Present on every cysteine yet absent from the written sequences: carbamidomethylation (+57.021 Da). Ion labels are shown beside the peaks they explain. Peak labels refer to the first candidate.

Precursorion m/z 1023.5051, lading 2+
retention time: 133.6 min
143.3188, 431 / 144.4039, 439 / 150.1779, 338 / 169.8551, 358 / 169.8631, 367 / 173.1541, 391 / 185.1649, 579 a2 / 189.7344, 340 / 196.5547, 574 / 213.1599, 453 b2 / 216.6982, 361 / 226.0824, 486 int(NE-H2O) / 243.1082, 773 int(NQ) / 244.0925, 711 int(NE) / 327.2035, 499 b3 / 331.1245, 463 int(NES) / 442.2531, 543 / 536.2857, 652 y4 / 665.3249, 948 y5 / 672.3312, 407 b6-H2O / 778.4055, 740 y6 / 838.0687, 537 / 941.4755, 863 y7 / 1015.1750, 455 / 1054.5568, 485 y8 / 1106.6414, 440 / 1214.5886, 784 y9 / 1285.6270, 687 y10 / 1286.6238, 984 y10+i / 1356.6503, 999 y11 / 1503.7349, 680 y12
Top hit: VLNESFAACLYLENQFK 0.99
PTMs: only the fixed ones
Calculated mass: 2044.9928 Da
Mass error: +1.4 ppm
Matched intensity: 69%
Cleavages seen: 11 of 16
Protein match: Glutathione S-transferase rho (LOC115579343, A0A671U158)
Protein positions: 137-153
Organism: Sparus aurata
Measured neutral mass: 2044.996 Da

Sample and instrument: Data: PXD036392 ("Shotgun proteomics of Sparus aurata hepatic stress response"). The biological source of the sample is Sparus aurata. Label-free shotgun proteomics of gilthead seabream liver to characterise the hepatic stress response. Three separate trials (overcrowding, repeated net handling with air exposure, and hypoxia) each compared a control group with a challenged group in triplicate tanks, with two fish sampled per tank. Recorded for this sample: material: liver; trial: net handling; time: 45 days. enzyme=trypsin. Mass spectrometer used: Q Exactive.